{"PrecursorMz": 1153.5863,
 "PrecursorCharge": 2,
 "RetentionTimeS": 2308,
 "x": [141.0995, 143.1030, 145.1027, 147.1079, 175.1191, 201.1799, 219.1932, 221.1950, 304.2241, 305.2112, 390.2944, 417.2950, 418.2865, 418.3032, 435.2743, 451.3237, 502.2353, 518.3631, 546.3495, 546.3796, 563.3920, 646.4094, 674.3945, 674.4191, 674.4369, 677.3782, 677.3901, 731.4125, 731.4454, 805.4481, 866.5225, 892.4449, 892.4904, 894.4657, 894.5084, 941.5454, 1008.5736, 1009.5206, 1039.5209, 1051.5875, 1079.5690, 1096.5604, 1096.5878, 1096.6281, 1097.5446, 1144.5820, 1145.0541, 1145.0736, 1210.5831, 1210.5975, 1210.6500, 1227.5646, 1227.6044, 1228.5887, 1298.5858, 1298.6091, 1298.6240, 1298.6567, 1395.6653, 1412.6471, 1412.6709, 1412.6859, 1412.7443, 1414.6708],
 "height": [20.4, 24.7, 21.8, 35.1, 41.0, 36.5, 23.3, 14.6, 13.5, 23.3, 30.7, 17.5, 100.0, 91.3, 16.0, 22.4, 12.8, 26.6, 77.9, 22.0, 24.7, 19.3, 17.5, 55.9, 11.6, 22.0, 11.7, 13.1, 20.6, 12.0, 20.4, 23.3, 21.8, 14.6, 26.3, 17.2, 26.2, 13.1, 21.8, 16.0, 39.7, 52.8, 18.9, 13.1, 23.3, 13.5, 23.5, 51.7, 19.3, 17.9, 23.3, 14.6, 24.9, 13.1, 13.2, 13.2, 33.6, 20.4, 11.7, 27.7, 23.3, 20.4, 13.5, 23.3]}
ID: (+304.21)-LQQGYNAMGFSQGGQFLR (0.99)
Mods: an iTRAQ 8-plex tag on the N-terminus | Chemical formula: C95[13C]7H156N29[15N]O29S | Precursor mass error: +0.0 ppm | Backbone bonds with an ion: 13 of 17
Peak labels: 175.12 = y(1), 390.29 = a(1), 418.30 = b(1), 435.27 = y(3), 518.36 = a(2), 546.35 = b(2), 646.41 = a(3), 674.42 = b(3), 677.38 = y(6), 731.45 = b(4), 805.45 = y(7), 894.51 = b(5), 1039.52 = y(9), 1051.59 = a(7), 1079.57 = b(7), 1096.56 = y(10), 1144.58 = prec-H2O 2+, 1145.07 = prec-NH3 2+, 1210.58 = y(11)-NH3, 1210.60 = b(8), 1227.60 = y(11), 1298.62 = y(12), 1395.67 = y(13)-NH3, 1412.67 = y(13)

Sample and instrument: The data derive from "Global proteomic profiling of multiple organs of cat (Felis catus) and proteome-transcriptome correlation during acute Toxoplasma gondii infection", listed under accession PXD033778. Material from Felis catus was analysed. Sample details: time: 7 days post-infection. Proteolytic enzyme: trypsin. Acquisition instrument: TripleTOF 5600.